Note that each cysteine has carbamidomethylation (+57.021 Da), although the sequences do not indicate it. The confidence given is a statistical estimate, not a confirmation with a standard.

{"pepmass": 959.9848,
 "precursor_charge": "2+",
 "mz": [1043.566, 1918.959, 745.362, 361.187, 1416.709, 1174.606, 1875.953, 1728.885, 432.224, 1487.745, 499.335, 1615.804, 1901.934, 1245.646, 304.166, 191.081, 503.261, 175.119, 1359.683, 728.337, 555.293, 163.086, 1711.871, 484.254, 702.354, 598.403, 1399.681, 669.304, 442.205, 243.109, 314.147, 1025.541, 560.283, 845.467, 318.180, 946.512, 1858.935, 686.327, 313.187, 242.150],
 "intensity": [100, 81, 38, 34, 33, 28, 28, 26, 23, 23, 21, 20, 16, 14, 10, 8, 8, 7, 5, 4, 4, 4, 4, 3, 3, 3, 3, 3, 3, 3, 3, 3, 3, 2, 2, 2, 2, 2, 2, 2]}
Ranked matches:
* (+43.01)-FLGAAGNAMPTSCVPVKR (confidence 0.90)
Modified residues: carbamylation on the N-terminus | Molecular formula: C82H135N25O24S2 | Theoretical neutral mass: 1917.9553 Da | Error: -0.1 ppm | Share of listed intensity explained: 88% | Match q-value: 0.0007 | Precursor neutral mass: 1917.955 Da | Residues the ladder does not order: S12-C13, P15-K17
Interpreted peaks: 175.119 = y1 +R, 499.335 = y4 +PVK, 598.403 = y5 +V, 845.467 = y7 +SC, 946.512 = y8 +T, 1043.566 = y9 +P, 1174.606 = y10 +M, 1245.646 = y11 +A, 1359.683 = y12 +N, 1416.709 = y13 +G, 1487.745 = y14 +A, 1615.804 = y16 +GA, 1728.885 = y17 +L, 191.081 = b1 +(+43.01)-F, 304.166 = b2 +L, 361.187 = b3 +G, 432.224 = b4 +A, 503.261 = b5 +A, 560.283 = b6 +G, 745.362 = b8 +NA, 1399.681 = y13-NH3, 1711.871 = y17-NH3, 728.337 = b8-NH3, 163.086 = a1, 1918.959 = parent, 242.150 = internal LGA, 243.109 = internal AGN, 313.187 = internal LGAA, 314.147 = internal AAGN

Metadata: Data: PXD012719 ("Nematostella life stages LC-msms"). This sample is of Nematostella vectensis origin. Enzyme used for proteolysis: trypsin. Mass spectrometer used: Q Exactive. Processing: isotope clusters collapsed and converted to charge 1; other peaks left as measured.